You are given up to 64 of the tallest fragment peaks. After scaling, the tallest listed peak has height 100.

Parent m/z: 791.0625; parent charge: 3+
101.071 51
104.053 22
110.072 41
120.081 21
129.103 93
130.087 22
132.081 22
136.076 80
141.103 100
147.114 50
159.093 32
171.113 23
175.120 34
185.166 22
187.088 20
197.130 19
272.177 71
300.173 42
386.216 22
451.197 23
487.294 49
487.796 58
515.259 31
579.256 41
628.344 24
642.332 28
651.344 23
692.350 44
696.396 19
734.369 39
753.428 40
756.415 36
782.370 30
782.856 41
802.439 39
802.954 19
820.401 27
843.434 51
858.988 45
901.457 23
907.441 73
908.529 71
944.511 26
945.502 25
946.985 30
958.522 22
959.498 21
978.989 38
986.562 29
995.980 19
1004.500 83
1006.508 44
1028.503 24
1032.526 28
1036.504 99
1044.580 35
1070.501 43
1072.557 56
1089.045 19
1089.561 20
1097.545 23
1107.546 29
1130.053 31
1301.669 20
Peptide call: LWDYRPLQQTYSQLQEM(ox)R
Reliability: 99%
Other candidates: none in contention
Modifications: oxidation on M17
Calculated monoisotopic mass: 2370.1427 Da
Share of listed intensity explained: 50%
Bond coverage: 12 of 17
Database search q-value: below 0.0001
Fragment assignments: 175.12 -> y1 +R | 451.20 -> y3 +EM(ox) | 579.26 -> y4 +Q | 692.35 -> y5 +L | 820.40 -> y6 +Q | 907.44 -> y7 +S | 1070.50 -> y8 +Y | 978.99 -> y15++ | 1036.50 -> y16++ +D | 300.17 -> b2 +LW | 734.37 -> b5 +DYR | 944.51 -> b7 +PL | 1072.56 -> b8 +Q | 1301.67 -> b10 +QT | 651.34 -> b10++ | 515.26 -> y4-CH4SO | 628.34 -> y5-CH4SO | 843.43 -> y7-CH4SO | 1006.51 -> y8-CH4SO | 1107.55 -> y9-CH4SO | 946.99 -> y15-CH4SO++ | 1004.50 -> y16-CH4SO++ | 642.33 -> b10-H2O++ | 272.18 -> a2 | 101.07 -> immonium Q | 104.05 -> immonium M | 136.08 -> immonium Y | 159.09 -> immonium W

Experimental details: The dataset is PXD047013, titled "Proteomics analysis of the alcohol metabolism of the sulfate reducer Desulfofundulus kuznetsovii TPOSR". Origin (species): Desulfofundulus sp. TPOSR. Sample details: strain: TPOSR (DSM 110707); genome: GCF_011393055.1; material: cells; treatment: lactate (20 mM) as electron donor; time: mid-exponential phase. Protease: trypsin. Spectra were recorded on Orbitrap Exploris 480 using HCD fragmentation.